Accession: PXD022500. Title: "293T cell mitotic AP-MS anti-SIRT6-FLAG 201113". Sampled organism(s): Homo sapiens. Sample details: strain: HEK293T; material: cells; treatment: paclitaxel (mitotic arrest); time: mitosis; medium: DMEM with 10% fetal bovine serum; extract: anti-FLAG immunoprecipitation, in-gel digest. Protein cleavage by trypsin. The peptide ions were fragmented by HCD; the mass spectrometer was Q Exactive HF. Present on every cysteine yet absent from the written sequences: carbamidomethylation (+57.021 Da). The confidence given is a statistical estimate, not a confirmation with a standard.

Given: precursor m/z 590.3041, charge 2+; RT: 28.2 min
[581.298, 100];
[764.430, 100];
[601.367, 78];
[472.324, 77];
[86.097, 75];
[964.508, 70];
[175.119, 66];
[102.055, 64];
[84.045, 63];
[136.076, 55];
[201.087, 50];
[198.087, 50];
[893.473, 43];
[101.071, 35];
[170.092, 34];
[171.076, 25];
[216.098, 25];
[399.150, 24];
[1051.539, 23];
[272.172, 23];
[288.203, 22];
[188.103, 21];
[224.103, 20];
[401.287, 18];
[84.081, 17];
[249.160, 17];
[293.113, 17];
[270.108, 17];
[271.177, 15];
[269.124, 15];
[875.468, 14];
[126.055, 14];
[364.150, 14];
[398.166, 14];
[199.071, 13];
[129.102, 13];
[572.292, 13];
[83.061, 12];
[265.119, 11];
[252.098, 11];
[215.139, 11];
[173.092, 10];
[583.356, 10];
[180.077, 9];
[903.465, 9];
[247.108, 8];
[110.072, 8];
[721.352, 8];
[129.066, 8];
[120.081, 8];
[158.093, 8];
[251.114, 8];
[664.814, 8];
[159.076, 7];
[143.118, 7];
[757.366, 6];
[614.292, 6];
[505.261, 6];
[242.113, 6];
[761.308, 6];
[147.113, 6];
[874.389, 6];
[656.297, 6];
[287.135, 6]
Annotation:
imm E-H2O 84.05
imm L/I 86.10
a1 101.07
imm E 102.06
imm Y 136.08
y1-NH3 158.09
internal SA 159.08
internal AE-CO 173.09
y1 175.12
a2 188.10
b2-H2O 198.09
b2-NH3 199.07
internal AE 201.09
b2 216.10
internal EY-CO 265.12
b3-H2O 269.12
b3-NH3 270.11
y2-NH3 271.18
b3 287.14
y2 288.20
internal EY 293.11
internal AEY 364.15
b4-H2O 398.17
b4-NH3 399.15
y3 401.29
y4 472.32
parent-H2O++ 581.30
y5-H2O 583.36
y5 601.37
b7-H2O 761.31
y6 764.43
b8-H2O 874.39
y7-H2O 875.47
y7 893.47
y8 964.51
y9 1051.54
Sequence: QSAEYEALIR (confidence 99%)
Mods: none; Elemental formula: C51H82N14O18; Monoisotopic mass: 1178.5932 Da; Precursor mass error: +0.4 ppm; Share of listed intensity explained: 79%; Protein: Protein Daple (CCDC88C, Q9P219); Residues: 1181-1190; Protein's organism: Homo sapiens